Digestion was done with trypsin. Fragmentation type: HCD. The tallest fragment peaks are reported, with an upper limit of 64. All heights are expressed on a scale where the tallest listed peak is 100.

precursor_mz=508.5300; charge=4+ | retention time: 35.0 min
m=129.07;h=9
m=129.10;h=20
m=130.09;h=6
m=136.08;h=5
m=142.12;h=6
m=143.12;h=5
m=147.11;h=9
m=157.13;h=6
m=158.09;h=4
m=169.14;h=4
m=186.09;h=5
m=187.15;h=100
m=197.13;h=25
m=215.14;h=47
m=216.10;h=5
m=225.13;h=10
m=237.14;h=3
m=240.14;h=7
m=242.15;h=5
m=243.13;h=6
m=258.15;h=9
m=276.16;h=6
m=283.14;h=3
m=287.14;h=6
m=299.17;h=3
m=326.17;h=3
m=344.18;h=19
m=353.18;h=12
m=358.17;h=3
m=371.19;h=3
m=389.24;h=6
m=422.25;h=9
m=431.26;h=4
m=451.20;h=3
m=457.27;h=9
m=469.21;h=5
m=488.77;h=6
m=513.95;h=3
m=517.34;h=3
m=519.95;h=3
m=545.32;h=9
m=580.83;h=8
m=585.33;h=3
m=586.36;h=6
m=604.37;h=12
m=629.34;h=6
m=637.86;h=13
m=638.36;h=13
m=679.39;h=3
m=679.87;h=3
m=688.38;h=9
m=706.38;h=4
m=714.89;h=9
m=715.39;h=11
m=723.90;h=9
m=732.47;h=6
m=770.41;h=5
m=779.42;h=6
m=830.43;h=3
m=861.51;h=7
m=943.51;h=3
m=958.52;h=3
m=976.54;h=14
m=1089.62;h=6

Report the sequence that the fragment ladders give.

The neutral mass is 2030.091 Da for the 4+ precursor at m/z 508.5300.

y series, C-terminal end first, starting from the mass of water plus a proton (19.018):
y1 147.11: +128.09 = K
y2 276.16: +129.05 = E
y3 389.24: +113.08 = L/I
y4 517.34: +128.10 = K
y5 604.37: +87.03 = S
y6 732.47: +128.10 = K
y7 861.51: +129.04 = E
y8 976.54: +115.03 = D
y9 1089.62: +113.08 = L/I
MH+ minus the last y ion: 941.48 = a gap (residues unknown)

The b-ion series, read from the N-terminus, with a start of 1.007 (one proton):
b2 215.14: +214.13 = perhaps L/I + T (order unknown)
b3 344.18: +129.04 = E
b4 457.27: +113.09 = L/I
b5 585.33: +128.06 = Q

Between the cleavages of b 585.33 and y 1089.62, by the precursor mass: 357.16 = a gap (residues unknown)

The steps fix {214.13}ELQ{357.16}LDEKSKLEK, where a mass stands for residues that they leave open. Each L may be isoleucine.

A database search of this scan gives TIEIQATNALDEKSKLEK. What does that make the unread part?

The gap of 214.13 is TI, calculated 214.132.
The gap of 357.16 is ATNA, calculated 357.165.
The peptide's calculated mass is 2030.090 Da.

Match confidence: 0.90
Peak labels: 129.10 (y1-18); 130.09 (y1-17); 147.11 (y1); 158.09 (internal NA-28); 186.09 (internal NA); 187.15 (a2); 197.13 (b2-18); 215.14 (b2); 216.10 (internal TN); 225.13 (internal IE-18); 242.15 (internal IQ); 243.13 (internal IE); 258.15 (y2-18); 276.16 (y2); 287.14 (internal ATN); 299.17 (internal NAL); 326.17 (b3-18); 344.18 (b3); 353.18 (internal EIQ-18); 358.17 (internal ATNA); 371.19 (internal EIQ); 389.24 (y3); 422.25 (y7-18^2); 431.26 (y7^2); 457.27 (b4); 488.77 (y8^2); 517.34 (y4); 545.32 (y9^2); 580.83 (y10^2); 585.33 (b5); 586.36 (y5-18); 604.37 (y5); 629.34 (y11-17^2); 637.86 (y11^2); 638.36 (b6-18); 679.87 (y12-17^2); 688.38 (y12^2); 714.89 (y13-18^2); 715.39 (y13-18^2 iso1); 723.90 (y13^2); 732.47 (y6); 779.42 (y14-17^2); 861.51 (y7); 958.52 (y8-18); 976.54 (y8); 1089.62 (y9)